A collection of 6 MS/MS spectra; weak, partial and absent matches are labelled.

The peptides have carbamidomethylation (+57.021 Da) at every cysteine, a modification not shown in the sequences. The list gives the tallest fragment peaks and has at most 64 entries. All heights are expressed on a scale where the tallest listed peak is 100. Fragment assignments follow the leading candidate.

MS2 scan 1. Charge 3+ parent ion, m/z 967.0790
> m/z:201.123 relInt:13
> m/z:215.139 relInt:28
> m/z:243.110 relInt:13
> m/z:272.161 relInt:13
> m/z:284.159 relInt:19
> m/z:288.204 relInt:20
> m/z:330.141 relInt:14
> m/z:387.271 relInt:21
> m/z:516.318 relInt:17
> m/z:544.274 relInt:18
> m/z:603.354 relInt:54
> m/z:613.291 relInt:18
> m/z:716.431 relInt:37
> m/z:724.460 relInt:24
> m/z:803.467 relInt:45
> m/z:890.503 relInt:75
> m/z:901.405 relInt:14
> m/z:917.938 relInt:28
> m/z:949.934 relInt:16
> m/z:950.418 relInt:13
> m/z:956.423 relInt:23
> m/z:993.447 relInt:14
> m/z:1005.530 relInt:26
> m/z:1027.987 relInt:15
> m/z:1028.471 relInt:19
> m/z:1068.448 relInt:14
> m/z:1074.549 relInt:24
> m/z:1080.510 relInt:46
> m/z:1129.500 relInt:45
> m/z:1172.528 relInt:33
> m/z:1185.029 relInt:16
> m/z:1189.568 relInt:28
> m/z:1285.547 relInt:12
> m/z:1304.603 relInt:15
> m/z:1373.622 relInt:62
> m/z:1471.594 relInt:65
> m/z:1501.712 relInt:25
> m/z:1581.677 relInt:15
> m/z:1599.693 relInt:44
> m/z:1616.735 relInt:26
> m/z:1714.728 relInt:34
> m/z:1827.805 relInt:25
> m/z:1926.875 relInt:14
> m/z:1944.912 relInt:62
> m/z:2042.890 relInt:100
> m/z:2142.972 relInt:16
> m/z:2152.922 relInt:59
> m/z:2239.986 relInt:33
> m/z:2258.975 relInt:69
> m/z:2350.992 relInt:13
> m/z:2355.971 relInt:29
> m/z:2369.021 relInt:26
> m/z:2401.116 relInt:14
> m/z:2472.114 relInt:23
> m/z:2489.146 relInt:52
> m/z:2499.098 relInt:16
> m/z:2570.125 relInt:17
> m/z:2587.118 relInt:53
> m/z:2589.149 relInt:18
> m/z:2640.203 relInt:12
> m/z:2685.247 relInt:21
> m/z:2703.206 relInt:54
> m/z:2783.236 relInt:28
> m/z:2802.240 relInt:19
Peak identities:
int(SL)	201.123
b2	215.139
int(NQ)	243.110
int(SAL)	272.161
b3-H2O	284.159
y2	288.204
int(SNQ)	330.141
y3	387.271
y4	516.318
b5	544.274
y5	603.354
b6-H2O	613.291
y6	716.431
y7	803.467
y8	890.503
y17-H3PO4 2+	949.934
y18-H3PO4 2+	993.447
y9	1005.530
y10-H3PO4	1074.549
y21-H3PO4 2+	1129.500
y10	1172.528
y11-H3PO4	1189.568
y12-H3PO4	1304.603
y13-H3PO4	1471.594
y14-H3PO4	1599.693
y15-H3PO4	1714.728
y16-H3PO4	1827.805
y19-H3PO4	2042.890
y21	2355.971
y24-H3PO4	2587.118
Proposed sequence: LTSNQSQGSALDKS(+79.97)DDS(+79.97)DSSLSEVLR (0.99)
Modified residues: phosphorylation on S14 and phosphorylation on S17

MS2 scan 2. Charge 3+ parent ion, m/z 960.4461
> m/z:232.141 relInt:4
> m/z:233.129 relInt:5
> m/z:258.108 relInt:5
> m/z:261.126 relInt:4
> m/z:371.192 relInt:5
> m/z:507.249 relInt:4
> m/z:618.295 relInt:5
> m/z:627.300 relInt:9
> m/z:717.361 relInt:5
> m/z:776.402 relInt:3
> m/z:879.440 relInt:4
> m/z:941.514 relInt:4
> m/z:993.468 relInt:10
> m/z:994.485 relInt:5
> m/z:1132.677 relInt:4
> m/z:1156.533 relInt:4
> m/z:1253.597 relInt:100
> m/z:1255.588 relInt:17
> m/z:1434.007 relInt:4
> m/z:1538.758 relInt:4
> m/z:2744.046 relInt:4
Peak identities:
y2	232.141
int(PY-CO)	233.129
b3-H2O	258.108
int(PY)	261.126
b4-H2O	371.192
y10-H2O 2+	618.295
y10 2+	627.300
y7	879.440
y8	993.468
y9	1156.533
y10	1253.597
Proposed sequence: TSSISGPLS(+79.97)PAYTGQVPYNYNQLEGR (0.30) or TSS(+79.97)ISGPLSPAYTGQVPYNYNQLEGR (0.05) or TS(+79.97)SISGPLSPAYTGQVPYNYNQLEGR (0.05)
The site of the modification is ambiguous.

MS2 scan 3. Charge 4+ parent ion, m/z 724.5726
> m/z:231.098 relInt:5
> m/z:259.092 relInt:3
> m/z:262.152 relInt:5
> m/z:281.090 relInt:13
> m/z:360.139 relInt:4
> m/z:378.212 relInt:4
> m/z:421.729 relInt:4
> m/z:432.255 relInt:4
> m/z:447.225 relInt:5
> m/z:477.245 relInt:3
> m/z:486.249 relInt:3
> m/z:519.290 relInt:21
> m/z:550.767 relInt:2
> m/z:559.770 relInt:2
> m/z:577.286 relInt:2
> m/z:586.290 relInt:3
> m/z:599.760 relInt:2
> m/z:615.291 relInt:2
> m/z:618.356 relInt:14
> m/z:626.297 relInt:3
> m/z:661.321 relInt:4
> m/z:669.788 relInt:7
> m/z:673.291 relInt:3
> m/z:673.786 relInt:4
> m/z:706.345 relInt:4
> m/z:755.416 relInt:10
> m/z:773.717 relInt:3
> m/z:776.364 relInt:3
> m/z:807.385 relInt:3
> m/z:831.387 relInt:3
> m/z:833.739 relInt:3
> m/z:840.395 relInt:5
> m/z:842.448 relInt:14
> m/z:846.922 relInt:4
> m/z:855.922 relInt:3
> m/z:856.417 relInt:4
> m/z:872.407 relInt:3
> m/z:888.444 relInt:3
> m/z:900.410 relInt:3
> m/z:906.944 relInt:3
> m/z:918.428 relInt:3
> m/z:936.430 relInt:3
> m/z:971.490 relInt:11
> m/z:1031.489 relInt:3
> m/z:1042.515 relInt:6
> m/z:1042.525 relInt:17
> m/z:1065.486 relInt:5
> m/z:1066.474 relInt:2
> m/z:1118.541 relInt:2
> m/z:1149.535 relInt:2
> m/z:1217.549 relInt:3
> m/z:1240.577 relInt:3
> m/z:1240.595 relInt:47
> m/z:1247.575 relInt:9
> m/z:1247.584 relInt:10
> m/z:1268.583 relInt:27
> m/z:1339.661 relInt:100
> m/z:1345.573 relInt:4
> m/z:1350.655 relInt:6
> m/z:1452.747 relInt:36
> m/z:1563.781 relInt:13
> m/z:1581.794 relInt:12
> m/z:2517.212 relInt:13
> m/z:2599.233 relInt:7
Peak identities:
int(TE)	231.098
int(EE)	259.092
y2	262.152
b2	281.090
int(TEE)	360.139
y7 2+	378.212
y8 2+	421.729
y4	432.255
y9-H2O 2+	477.245
y9 2+	486.249
y5	519.290
b10-H3PO4 2+	559.770
y11-H2O 2+	577.286
y11 2+	586.290
b10-H2O 2+	599.760
y6	618.356
y12 2+	669.788
b11 2+	673.291
b11 2+ M+1	673.786
int(PTKESY)	706.345
y7	755.416
y15-H2O 2+	831.387
y15 2+	840.395
y8	842.448
y16-H3PO4 2+	855.922
y16-H3PO4 2+ M+1	856.417
y23 3+	872.407
b8-H3PO4	888.444
y9	971.490
y19-H3PO4 2+	1031.489
y10	1042.525
b10-H3PO4	1118.541
y12-H3PO4	1240.595
b11-H3PO4	1247.575
b23-H3PO4 2+	1268.583
y13-H3PO4	1339.661
b11	1345.573
y14-H3PO4	1452.747
y15-H3PO4	1581.794
y23-H3PO4	2517.212
Proposed sequence: VT(+79.97)PTKESYTEEIVS(+79.97)EAESHVSGISR (0.95)
Modified residues: phosphorylation on T2 and phosphorylation on S14

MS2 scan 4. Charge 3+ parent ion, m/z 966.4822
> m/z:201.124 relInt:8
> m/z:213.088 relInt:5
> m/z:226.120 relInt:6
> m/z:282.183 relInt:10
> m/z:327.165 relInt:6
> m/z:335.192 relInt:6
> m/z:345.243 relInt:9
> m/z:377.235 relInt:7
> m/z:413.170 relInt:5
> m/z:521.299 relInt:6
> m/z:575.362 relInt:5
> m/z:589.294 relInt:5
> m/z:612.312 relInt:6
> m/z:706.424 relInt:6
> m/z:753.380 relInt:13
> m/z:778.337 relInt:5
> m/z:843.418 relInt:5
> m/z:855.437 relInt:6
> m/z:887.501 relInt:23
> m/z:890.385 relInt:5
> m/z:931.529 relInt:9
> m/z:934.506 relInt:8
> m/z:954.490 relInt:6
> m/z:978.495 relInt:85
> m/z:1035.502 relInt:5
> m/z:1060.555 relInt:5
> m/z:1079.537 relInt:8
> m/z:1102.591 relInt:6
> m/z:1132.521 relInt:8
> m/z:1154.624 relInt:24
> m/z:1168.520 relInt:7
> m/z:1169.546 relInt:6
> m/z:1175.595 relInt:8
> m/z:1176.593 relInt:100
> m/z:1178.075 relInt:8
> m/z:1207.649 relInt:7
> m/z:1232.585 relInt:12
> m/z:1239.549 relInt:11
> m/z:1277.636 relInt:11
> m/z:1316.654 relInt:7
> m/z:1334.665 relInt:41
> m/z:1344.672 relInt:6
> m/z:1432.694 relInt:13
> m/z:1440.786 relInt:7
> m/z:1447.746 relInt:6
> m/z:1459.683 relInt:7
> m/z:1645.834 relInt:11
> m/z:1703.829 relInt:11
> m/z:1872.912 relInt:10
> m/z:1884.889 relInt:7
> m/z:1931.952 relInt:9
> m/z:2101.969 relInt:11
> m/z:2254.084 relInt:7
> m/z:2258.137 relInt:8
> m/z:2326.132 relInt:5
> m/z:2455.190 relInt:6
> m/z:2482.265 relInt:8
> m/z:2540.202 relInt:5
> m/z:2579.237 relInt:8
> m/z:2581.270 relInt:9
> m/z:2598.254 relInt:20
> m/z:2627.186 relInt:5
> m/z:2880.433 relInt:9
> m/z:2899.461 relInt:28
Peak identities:
b2	201.124
int(PQ)	226.120
b3-H2O	282.183
int(TPQ)	327.165
y3	335.192
y5	521.299
y7	753.380
b9	887.501
y9	978.495
y10	1079.537
b12-H3PO4	1154.624
y22-NH3 2+	1169.546
y11	1176.593
y22 2+	1178.075
b24 2+	1232.585
y12	1277.636
y13-H2O	1316.654
y13	1334.665
b14-H2O	1432.694
y14	1447.746
y16	1645.834
b17-H2O	1703.829
y21	2254.084
y25	2598.254
Proposed sequence: LSVGSVTSRPST(+79.97)PTLGTPTPQTMSVSTK (0.70) or LSVGSVTSRPS(+79.97)TPTLGTPTPQTMSVSTK (0.25)
The site of the modification is ambiguous.

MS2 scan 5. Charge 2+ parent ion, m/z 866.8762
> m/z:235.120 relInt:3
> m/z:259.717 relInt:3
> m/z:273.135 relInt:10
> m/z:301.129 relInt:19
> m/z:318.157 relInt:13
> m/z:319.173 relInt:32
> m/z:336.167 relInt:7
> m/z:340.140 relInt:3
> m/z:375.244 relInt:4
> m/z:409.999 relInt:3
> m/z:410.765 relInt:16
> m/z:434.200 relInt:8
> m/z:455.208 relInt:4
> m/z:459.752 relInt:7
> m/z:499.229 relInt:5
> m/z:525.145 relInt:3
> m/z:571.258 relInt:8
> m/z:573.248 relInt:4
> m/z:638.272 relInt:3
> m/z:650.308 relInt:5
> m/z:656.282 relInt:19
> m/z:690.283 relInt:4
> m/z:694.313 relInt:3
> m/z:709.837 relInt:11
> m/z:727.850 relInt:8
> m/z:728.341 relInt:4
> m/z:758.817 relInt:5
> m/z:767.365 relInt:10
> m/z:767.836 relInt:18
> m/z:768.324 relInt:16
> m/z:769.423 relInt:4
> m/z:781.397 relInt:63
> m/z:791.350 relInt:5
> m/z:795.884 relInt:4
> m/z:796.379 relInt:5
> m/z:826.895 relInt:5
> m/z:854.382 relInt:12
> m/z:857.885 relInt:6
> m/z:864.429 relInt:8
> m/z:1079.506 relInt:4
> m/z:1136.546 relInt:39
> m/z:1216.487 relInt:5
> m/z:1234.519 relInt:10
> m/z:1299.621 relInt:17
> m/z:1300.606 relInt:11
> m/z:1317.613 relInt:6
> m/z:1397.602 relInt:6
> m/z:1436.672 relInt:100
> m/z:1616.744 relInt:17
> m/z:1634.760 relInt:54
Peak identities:
int(PH)	235.120
int(HY-CO)	273.135
int(HY)	301.129
b3-H2O	318.157
y3	319.173
b3	336.167
y4	434.200
int(PHYG)	455.208
b4	499.229
y5	571.258
y12-H3PO4 2+	650.308
y12-H2O 2+	690.283
y13-H2O 2+	758.817
y14-H3PO4 2+	767.365
y13 2+	767.836
y7	781.397
b8-H3PO4	854.382
y8-H3PO4	864.429
y11-H3PO4	1136.546
y11	1234.519
y12-H3PO4	1299.621
y12	1397.602
y13-H3PO4	1436.672
Proposed sequence: TPHYGSQT(+79.97)PLHDGSR (0.90) or TPHYGS(+79.97)QTPLHDGSR (0.05)
The site of the modification is ambiguous.
Modified residues: phosphorylation on T8

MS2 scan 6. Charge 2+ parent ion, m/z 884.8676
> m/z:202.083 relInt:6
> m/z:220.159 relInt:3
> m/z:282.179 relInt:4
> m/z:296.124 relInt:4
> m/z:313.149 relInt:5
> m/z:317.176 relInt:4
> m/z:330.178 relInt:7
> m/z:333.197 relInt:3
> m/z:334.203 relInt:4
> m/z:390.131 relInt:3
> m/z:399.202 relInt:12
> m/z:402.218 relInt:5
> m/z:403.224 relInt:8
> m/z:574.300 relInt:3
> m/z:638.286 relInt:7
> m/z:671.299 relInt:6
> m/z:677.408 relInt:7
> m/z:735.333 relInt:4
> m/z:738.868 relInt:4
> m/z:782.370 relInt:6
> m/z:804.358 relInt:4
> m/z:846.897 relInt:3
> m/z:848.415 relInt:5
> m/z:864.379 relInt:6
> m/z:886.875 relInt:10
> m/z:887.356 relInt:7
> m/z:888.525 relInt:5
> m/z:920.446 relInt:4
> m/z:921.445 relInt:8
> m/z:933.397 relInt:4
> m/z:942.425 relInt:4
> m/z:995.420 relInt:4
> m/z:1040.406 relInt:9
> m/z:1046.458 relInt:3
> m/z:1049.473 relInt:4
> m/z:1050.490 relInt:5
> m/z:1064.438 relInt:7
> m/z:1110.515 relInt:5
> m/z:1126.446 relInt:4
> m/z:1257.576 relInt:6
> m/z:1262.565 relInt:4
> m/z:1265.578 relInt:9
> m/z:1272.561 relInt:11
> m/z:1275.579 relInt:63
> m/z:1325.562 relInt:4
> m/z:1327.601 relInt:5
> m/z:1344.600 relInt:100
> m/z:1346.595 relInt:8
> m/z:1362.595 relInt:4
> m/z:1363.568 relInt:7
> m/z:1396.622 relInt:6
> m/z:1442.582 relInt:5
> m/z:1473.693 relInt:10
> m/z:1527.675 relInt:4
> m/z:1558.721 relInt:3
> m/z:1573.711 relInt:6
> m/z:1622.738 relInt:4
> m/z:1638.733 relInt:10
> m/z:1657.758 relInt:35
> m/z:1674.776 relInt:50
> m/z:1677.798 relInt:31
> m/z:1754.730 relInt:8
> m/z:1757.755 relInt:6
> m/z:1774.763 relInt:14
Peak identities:
b2	202.083
b3-NH3	313.149
b3	330.178
b4-H3PO4	399.202
y11-H3PO4 2+	671.299
y12-H3PO4 2+	735.333
y8	1046.458
b11-H3PO4	1262.565
y10	1272.561
Proposed sequence: NSKS(+79.97)PEEHLEEMMK (0.90)
Modified residues: phosphorylation on S4

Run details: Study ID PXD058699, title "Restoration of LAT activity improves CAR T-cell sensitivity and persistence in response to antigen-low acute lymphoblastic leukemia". The biological material was derived from Homo sapiens. Protease used: trypsin. Data acquired on Q Exactive HF-X. The software merged each recognised isotope cluster into one peak at charge 1.